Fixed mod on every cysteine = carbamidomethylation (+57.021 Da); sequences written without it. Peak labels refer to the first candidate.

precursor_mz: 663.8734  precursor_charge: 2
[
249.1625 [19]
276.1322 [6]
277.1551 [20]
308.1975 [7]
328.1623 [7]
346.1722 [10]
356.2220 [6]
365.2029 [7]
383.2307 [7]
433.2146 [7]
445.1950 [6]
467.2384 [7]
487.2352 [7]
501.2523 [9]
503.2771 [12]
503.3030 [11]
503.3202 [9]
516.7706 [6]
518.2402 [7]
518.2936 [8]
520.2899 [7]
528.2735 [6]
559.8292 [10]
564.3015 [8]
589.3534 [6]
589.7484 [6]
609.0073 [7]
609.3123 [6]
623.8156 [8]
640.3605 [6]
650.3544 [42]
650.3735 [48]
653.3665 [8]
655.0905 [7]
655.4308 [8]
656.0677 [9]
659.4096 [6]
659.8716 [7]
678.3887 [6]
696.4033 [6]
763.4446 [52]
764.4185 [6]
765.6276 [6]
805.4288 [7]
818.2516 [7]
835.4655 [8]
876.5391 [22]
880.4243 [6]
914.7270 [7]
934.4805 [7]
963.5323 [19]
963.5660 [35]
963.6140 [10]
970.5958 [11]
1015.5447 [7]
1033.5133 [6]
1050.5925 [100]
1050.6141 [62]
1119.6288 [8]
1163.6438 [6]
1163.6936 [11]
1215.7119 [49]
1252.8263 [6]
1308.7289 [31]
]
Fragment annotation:
m/z 249.1625: a2
m/z 277.1551: b2
m/z 346.1722: b3-H2O
m/z 433.2146: b4-H2O
m/z 503.3030: y4
m/z 564.3015: b5
m/z 650.3544: y5
m/z 763.4446: y6
m/z 876.5391: y7
m/z 963.5660: y8
m/z 1050.5925: y9
m/z 1163.6936: y10
Plausible peptides:
- YLSSILFQSIR, near certain, 99%
Molecular formula: C62H99N15O17 | Calculated monoisotopic mass: 1325.7343 Da | Precursor error: -1.6 ppm | Explained intensity: 38% | Backbone bonds with an ion: 7 of 10 | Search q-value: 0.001 | Protein: Cysteine synthase (Os01g0978100, B9EX17) | Position in protein: 374-384 | Observed mass: 1325.732 Da

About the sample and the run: The sample was prepared from Oryza sativa. Enzymatic digestion was performed using trypsin. For these measurements the instrument was autoflex and fragmentation was done by CID.